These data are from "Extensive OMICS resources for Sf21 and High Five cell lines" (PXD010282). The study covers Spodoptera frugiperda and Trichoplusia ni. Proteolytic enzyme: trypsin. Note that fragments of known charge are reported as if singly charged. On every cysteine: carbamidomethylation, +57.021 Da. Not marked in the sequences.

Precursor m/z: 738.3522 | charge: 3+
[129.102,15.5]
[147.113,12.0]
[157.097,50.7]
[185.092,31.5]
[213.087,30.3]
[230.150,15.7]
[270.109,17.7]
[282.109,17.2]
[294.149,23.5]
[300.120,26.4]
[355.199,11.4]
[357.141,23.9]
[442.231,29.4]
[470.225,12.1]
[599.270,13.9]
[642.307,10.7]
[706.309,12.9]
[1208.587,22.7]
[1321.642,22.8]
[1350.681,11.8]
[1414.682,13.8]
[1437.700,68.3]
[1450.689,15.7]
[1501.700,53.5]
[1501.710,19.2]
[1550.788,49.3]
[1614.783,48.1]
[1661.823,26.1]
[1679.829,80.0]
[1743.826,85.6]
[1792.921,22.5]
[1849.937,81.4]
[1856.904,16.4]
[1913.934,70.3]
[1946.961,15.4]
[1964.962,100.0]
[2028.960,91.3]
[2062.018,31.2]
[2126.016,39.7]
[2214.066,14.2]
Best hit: SPDGLEISYIREFGPEEM[Oxidation]K
Probability: 99%
Theoretical neutral mass: 2212.0358 Da
Mass error: -0.5 ppm
Explained intensity: 90%
Bonds covered: 12 of 18
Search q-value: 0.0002
Protein match: Fatty acid-binding protein, muscle (LOC113493519, A0A7E5VGA5)
Protein positions: 97-115
Protein's organism: Trichoplusia ni
Explained peaks: 147.113 = y1, 294.149 = y2, 706.309 = y6, 1414.682 = y11, 1501.700 = y12, 1614.783 = y13, 1743.826 = y14, 1856.904 = y15, 1913.934 = y16, 2028.960 = y17, 2126.016 = y18, 185.092 = b2, 300.120 = b3, 357.141 = b4, 470.225 = b5, 599.270 = b6, 1661.823 = b15, 129.102 = y1-18, 230.150 = y2-64, 642.307 = y6-64, 1437.700 = y12-64, 1550.788 = y13-64, 1679.829 = y14-64, 1792.921 = y15-64, 1849.937 = y16-64, 1964.962 = y17-64, 2062.018 = y18-64, 282.109 = b3-18, 157.097 = a2, 442.231 = a5, 213.087 = int. PD, 270.109 = int. PDG